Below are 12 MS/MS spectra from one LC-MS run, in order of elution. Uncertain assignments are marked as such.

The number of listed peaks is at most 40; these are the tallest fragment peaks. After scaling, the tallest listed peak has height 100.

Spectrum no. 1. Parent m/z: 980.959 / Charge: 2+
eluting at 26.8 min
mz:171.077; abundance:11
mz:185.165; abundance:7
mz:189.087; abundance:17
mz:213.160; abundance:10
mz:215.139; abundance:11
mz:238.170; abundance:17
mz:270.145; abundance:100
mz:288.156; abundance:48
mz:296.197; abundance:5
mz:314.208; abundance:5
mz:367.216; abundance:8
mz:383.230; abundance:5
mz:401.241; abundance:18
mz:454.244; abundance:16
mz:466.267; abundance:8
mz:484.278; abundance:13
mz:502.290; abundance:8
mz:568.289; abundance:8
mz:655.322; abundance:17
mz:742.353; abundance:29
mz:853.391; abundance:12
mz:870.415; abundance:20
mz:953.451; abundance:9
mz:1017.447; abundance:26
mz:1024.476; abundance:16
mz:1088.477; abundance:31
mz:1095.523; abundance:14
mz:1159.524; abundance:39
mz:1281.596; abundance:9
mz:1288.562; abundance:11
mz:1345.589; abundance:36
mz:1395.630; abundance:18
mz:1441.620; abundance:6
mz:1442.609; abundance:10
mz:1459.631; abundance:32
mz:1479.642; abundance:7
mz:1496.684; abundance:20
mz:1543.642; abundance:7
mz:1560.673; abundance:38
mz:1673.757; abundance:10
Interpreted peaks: b(2)-H2O at 171.077 | internal VL-CO at 185.165 | b(2) at 189.087 | internal VL at 213.160 | internal LT at 215.139 | y(2) at 238.170 | b(3)-H2O at 270.145 | b(3) at 288.156 | internal TVL-H2O at 296.197 | internal TVL at 314.208 | y(3) at 367.216 | b(4)-H2O at 383.230 | b(4) at 401.241 | y(4) at 454.244 | b(5)-H2O at 484.278 | b(5) at 502.290 | y(5) at 568.289 | y(6) at 655.322 | y(7) at 742.353 | y(8)-NH3 at 853.391 | y(8) at 870.415 | y(9)-CH4SO at 953.451 | y(9) at 1017.447 | y(10) at 1088.477 | y(11)-CH4SO at 1095.523 | y(11) at 1159.524 | y(13)-CH4SO at 1281.596 | y(12) at 1288.562 | y(13) at 1345.589 | y(14)-CH4SO at 1395.630 | y(14)-H2O at 1441.620 | y(14)-NH3 at 1442.609 | y(14) at 1459.631 | y(15)-CH4SO at 1496.684 | y(15)-NH3 at 1543.642 | y(15) at 1560.673 | y(16) at 1673.757
Sequence: STVLTNGEAAM(ox)QSSNSESK(+4) [almost certain]
Intensity explained: 96%; Precursor neutral mass: 1959.903 Da

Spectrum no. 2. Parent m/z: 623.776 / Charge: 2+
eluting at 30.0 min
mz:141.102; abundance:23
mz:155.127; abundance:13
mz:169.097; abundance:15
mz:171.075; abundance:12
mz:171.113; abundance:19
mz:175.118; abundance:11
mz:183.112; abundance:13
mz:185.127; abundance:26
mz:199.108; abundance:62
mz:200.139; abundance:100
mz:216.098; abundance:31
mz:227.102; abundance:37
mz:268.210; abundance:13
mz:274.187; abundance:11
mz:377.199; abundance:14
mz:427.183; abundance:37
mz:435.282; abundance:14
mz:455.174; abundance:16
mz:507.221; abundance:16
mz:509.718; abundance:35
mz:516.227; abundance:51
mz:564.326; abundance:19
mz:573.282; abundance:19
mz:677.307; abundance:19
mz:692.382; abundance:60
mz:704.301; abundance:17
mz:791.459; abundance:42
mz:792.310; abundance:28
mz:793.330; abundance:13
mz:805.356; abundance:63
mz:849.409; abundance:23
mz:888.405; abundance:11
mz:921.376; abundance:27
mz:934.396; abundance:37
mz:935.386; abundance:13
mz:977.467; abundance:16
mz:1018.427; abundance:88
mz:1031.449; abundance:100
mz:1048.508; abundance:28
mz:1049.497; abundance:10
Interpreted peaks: y(1) at 185.127 | b(2) at 216.098 | y(7)-H2O²⁺ at 507.221 | y(7)²⁺ at 516.227 | y(4) at 704.301 | y(5) at 805.356 | y(6) at 934.396 | y(7) at 1031.449
Sequence: TNPETC[+125.0477]YQR[+10.0083] [highly likely]
Precursor neutral mass: 1245.537 Da

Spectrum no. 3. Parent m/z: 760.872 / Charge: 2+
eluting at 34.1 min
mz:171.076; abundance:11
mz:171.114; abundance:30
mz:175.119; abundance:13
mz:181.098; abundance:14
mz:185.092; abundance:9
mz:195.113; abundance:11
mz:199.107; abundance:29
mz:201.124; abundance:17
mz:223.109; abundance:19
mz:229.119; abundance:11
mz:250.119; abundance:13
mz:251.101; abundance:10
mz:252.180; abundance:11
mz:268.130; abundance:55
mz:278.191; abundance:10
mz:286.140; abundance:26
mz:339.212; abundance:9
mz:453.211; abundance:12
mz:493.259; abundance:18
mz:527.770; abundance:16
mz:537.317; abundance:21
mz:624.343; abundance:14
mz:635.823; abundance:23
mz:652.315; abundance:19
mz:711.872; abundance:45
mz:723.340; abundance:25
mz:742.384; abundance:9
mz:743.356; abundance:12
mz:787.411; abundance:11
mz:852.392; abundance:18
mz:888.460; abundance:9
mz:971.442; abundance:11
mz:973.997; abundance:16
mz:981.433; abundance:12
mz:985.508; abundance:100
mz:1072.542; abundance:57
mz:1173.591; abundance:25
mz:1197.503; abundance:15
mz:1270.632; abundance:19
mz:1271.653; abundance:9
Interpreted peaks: internal PT-CO at 171.114 | internal PT-H2O at 181.098 | internal SP at 185.092 | internal PT at 199.107 | a(2) at 223.109 | b(2) at 251.101 | y(2) at 252.180 | internal SPT-H2O at 268.130 | internal SPT at 286.140 | y(3) at 339.212 | y(9)²⁺ at 493.259 | y(10)-H2O²⁺ at 527.770 | y(5) at 537.317 | y(6) at 624.343 | y(12)²⁺ at 635.823 | y(7) at 787.411 | y(8) at 888.460 | y(9) at 985.508 | y(10) at 1072.542 | y(11) at 1173.591 | y(12) at 1270.632
Sequence: YSPTSPTYSPTSPK(+8) [almost certain]
Intensity explained: 65%; Precursor neutral mass: 1519.729 Da

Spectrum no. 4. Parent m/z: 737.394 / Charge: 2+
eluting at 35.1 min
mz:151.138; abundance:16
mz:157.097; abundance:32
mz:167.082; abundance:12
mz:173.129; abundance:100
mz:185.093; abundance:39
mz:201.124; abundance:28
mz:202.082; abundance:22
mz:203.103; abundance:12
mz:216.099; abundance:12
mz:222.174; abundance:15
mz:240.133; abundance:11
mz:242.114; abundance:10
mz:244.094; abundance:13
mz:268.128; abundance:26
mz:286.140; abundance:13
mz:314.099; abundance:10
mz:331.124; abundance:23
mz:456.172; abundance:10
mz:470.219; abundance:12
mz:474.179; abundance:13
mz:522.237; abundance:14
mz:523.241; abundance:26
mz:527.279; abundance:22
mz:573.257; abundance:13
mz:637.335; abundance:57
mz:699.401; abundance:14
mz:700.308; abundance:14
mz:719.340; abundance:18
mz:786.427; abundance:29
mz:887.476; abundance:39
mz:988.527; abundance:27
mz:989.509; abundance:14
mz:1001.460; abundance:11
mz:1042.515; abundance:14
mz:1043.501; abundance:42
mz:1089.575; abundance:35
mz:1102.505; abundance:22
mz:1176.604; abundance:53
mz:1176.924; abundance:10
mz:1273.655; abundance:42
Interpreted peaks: y(1) at 151.138 | internal PS-CO at 157.097 | internal PS-H2O at 167.082 | a(2) at 173.129 | internal PS at 185.093 | b(2) at 201.124 | internal SN at 202.082 | internal TT at 203.103 | y(2) at 222.174 | internal PST-H2O at 268.128 | internal PST at 286.140 | y(12)²⁺ at 637.335 | y(6) at 699.401 | y(7) at 786.427 | y(8) at 887.476 | y(9) at 988.527 | y(10) at 1089.575 | y(11) at 1176.604 | y(12) at 1273.655
Sequence: TVPSTTTSSNYLAK(+4) [almost certain]
Intensity explained: 65%; Precursor neutral mass: 1472.773 Da

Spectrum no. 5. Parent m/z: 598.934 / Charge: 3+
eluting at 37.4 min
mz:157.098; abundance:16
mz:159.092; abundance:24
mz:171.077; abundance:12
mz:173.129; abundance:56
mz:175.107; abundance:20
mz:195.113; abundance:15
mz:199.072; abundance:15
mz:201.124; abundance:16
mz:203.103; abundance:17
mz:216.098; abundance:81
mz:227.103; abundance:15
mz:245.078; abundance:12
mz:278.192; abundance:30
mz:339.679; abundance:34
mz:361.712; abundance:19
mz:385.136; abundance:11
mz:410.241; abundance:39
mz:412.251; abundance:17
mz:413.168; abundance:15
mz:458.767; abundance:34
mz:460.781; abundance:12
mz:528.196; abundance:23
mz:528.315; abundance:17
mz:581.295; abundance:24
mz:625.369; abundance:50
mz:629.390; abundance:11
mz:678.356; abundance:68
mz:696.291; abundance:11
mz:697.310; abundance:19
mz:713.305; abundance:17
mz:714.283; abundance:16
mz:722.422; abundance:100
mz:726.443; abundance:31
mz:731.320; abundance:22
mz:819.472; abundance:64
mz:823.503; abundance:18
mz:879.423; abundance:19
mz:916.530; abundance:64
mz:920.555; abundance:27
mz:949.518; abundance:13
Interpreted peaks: W immonium at 159.092 | a(2) at 175.107 | y(3)-H2O²⁺ at 195.113 | b(2) at 203.103 | y(2) at 278.192 | y(6)²⁺ at 339.679 | internal PEAD at 413.168 | internal PEADD at 528.196 | y(5) at 581.295 | y(6) at 678.356 | y(8) at 879.423
Sequence: TTPEADDWSNPSSEPR(+6) [highly likely]
Intensity explained: 26%; Precursor neutral mass: 1793.780 Da

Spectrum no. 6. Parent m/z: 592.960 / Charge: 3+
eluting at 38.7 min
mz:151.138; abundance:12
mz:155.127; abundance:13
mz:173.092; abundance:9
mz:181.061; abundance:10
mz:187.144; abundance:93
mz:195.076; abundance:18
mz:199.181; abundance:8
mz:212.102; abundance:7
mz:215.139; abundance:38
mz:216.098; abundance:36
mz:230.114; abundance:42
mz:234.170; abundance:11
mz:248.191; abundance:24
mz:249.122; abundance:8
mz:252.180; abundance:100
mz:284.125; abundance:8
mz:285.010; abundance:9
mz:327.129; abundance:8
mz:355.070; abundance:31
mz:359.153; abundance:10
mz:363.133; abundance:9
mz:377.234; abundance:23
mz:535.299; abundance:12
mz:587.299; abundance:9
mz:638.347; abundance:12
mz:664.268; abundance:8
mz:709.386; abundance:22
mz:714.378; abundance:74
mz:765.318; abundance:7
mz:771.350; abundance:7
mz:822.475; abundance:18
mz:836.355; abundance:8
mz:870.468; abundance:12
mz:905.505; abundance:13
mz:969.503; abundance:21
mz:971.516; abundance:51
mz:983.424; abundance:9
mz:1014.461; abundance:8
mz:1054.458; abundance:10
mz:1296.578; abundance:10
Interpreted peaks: y(1) at 155.127 | b(2)-H2O at 212.102 | b(2) at 230.114 | y(2)-H2O at 234.170 | y(2) at 252.180 | internal DPA at 284.125 | b(3) at 359.153 | y(5) at 535.299
Sequence: TQELAFATHQDPADPK(+8) [more likely than not]
Precursor neutral mass: 1775.858 Da

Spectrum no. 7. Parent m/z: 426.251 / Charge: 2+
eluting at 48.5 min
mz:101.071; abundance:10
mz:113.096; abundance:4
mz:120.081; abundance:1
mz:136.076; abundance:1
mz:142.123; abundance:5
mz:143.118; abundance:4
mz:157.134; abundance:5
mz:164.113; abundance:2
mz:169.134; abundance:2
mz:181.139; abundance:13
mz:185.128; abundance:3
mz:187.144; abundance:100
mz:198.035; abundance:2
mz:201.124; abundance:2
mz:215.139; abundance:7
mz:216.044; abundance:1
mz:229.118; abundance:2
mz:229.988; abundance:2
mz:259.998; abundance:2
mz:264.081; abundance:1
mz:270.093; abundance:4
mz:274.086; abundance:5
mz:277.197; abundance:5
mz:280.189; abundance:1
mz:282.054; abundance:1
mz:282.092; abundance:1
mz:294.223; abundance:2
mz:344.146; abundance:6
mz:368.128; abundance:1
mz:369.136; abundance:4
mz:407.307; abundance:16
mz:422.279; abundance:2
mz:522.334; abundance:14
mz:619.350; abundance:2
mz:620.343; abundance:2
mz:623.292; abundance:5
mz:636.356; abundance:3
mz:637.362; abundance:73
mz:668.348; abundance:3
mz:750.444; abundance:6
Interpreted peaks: y(1)-NH3 at 164.113 | y(1) at 181.139 | a(2) at 187.144 | internal ID-CO at 201.124 | b(2) at 215.139 | internal ID at 229.118 | y(2)-NH3 at 277.197 | y(2) at 294.223 | internal IDD at 344.146 | y(3) at 407.307 | y(4) at 522.334 | y(5)-H2O at 619.350 | y(5) at 637.362 | y(6) at 750.444
Sequence: TIDDLLR(+6) [almost certain]
Intensity explained: 76%; Precursor neutral mass: 850.487 Da

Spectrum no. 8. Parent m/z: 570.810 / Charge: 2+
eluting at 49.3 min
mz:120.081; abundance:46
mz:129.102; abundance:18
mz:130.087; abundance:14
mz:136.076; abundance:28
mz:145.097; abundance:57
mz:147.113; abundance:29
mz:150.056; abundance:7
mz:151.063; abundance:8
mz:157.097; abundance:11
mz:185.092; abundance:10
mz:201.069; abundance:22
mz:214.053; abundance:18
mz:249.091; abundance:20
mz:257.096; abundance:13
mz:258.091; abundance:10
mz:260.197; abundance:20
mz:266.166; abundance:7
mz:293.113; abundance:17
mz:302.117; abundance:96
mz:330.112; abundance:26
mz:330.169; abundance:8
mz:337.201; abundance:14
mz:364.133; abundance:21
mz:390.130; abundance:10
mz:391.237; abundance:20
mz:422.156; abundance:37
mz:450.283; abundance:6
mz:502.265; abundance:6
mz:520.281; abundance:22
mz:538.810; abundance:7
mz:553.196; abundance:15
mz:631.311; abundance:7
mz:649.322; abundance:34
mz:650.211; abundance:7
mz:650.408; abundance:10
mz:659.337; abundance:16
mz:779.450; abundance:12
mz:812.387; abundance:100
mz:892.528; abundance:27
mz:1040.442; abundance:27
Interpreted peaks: b(2)-CH4SO at 185.092 | b(2) at 249.091 | y(2) at 266.166 | y(3) at 337.201 | y(4) at 450.283 | y(9)²⁺ at 520.281 | parent-CH4SO²⁺ at 538.810 | y(6) at 650.408 | y(7) at 779.450 | y(8) at 892.528
Sequence: TM(ox)LESLIADK(+4) [highly likely]
Intensity explained: 15%; Precursor neutral mass: 1139.605 Da

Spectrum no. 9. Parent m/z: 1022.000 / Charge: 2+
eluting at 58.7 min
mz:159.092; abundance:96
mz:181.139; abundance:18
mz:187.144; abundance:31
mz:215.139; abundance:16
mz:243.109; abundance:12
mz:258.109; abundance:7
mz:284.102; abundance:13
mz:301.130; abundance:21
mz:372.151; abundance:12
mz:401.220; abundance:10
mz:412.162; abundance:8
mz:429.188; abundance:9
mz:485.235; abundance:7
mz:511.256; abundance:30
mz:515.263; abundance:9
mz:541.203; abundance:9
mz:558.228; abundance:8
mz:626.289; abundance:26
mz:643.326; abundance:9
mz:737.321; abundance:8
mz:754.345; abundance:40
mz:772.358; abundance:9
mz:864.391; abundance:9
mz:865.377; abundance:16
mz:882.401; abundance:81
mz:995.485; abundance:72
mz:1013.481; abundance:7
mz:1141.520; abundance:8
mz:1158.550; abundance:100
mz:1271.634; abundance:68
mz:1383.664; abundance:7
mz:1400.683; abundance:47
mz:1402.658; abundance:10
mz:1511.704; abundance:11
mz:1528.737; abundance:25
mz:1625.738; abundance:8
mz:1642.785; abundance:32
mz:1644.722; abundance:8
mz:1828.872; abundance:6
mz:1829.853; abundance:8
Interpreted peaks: W immonium at 159.092 | y(1) at 181.139 | a(2) at 187.144 | b(2) at 215.139 | internal NQ at 243.109 | internal QE at 258.109 | internal WN at 301.130 | internal NQE at 372.151 | b(3) at 401.220 | internal WNQ at 429.188 | internal NQEL at 485.235 | y(4) at 511.256 | b(4) at 515.263 | internal WNQE at 558.228 | y(5) at 626.289 | b(5) at 643.326 | y(6)-NH3 at 737.321 | y(6) at 754.345 | b(6) at 772.358 | y(7)-H2O at 864.391 | y(7)-NH3 at 865.377 | y(7) at 882.401 | y(8) at 995.485 | parent-NH3²⁺ at 1013.481 | y(9)-NH3 at 1141.520 | y(9) at 1158.550 | y(10) at 1271.634 | y(11)-NH3 at 1383.664 | y(11) at 1400.683 | y(12)-NH3 at 1511.704 | y(12) at 1528.737 | y(13)-NH3 at 1625.738 | y(13) at 1642.785 | y(14) at 1828.872
Sequence: TLWNQELYIQQDNSER(+6) [almost certain]
Intensity explained: 94%; Precursor neutral mass: 2041.985 Da

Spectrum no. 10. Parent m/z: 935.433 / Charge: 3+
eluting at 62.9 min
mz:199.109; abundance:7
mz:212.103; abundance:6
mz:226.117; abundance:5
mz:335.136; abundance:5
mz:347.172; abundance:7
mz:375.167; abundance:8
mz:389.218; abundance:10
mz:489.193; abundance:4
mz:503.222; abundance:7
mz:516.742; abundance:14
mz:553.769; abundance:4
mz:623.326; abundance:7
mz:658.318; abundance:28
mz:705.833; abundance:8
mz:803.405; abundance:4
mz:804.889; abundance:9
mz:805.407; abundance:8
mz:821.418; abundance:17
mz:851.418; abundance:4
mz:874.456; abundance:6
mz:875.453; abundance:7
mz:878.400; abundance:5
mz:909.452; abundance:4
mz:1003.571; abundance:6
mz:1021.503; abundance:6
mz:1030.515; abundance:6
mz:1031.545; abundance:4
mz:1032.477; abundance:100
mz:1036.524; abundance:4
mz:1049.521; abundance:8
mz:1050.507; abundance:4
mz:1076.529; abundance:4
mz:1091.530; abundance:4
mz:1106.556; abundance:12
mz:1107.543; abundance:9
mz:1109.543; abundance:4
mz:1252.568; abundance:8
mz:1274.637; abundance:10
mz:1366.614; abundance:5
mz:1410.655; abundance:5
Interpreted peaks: b(2) at 199.109 | internal PGG at 212.103 | internal GPA at 226.117 | internal YNG at 335.136 | internal GYPG at 375.167 | y(3) at 389.218 | y(10)²⁺ at 516.742 | internal PPPAM(ox)I at 623.326 | y(6) at 658.318 | b(8)-H2O at 803.405 | b(8) at 821.418 | y(8) at 878.400 | y(10) at 1032.477 | b(10) at 1049.521 | b(11) at 1106.556 | y(12) at 1252.568 | b(13) at 1274.637 | y(13) at 1366.614
Sequence: TPPPPAM(ox)IPMGPAYNGYPGGYPGDVDR isolated at M+1 [more likely than not]
Precursor neutral mass: 2803.277 Da (M+1 peak)

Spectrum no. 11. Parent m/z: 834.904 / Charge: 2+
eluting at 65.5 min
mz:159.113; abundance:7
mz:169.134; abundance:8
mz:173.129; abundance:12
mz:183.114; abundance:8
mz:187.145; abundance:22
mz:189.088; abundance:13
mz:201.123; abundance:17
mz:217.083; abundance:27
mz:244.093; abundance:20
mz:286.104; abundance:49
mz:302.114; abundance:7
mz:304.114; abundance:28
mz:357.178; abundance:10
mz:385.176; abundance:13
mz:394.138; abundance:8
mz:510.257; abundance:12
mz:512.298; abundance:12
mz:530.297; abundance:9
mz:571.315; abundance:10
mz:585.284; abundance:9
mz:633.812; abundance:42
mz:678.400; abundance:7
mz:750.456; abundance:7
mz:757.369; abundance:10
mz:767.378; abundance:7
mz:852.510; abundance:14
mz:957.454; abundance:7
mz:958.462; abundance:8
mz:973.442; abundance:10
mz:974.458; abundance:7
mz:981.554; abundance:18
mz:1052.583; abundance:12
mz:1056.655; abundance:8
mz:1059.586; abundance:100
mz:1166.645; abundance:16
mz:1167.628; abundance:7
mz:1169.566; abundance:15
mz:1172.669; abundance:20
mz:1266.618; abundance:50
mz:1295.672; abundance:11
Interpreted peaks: a(2) at 189.088 | b(2) at 217.083 | b(3)-H2O at 286.104 | b(3) at 304.114 | b(4)-H2O at 385.176 | internal PPVTD at 510.257 | y(9)²⁺ at 585.284 | y(10)²⁺ at 633.812 | y(5) at 757.369 | y(7) at 973.442 | y(9) at 1169.566 | y(10) at 1266.618
Sequence: SESVPPVTDW(kyn)AWYK [less likely] / SESVPPVTDWAW(kyn)YK [less likely]
The doubt is over which residue is modified.
Precursor neutral mass: 1667.793 Da

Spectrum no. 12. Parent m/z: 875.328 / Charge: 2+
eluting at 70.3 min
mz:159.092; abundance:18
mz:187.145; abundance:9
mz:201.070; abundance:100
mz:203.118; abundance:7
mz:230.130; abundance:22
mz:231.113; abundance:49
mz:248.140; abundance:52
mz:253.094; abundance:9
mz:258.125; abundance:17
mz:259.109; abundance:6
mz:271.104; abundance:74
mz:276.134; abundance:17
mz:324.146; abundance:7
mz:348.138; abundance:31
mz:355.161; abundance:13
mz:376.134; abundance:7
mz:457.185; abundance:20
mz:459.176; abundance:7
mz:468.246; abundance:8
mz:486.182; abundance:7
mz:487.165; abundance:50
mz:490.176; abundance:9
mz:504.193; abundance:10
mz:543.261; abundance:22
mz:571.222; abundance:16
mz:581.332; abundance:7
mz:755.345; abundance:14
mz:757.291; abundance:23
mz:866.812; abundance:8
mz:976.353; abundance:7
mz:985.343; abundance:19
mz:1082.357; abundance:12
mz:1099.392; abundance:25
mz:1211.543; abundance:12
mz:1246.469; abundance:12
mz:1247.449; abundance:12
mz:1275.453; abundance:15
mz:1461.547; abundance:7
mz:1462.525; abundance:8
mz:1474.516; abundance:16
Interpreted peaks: W immonium at 159.092 | a(2) at 248.140 | y(2)-H2O at 253.094 | b(2)-H2O at 258.125 | b(2)-NH3 at 259.109 | y(2) at 271.104 | b(2) at 276.134 | internal WH at 324.146 | internal FC[+125.0477]-CO at 348.138 | internal FC[+125.0477] at 376.134 | y(3) at 457.185 | b(3)-H2O at 486.182 | b(3)-NH3 at 487.165 | internal C[+125.0477]FN at 490.176 | b(3) at 504.193 | y(4) at 571.222 | y(6) at 757.291 | parent-NH3²⁺ at 866.812 | y(7) at 985.343 | y(8)-NH3 at 1082.357 | y(8) at 1099.392 | y(9) at 1246.469 | b(9)-H2O at 1275.453 | b(10)-H2O at 1461.547 | b(10)-NH3 at 1462.525 | y(10) at 1474.516
Sequence: QFC[+125.0477]FNC[+125.0477]GENWHD [highly likely]
Precursor neutral mass: 1748.641 Da

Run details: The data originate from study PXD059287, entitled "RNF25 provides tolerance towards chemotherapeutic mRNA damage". The analysed material came from Homo sapiens. Digest: trypsin. Spectra were acquired by HCD fragmentation; the instrument was Q Exactive Plus.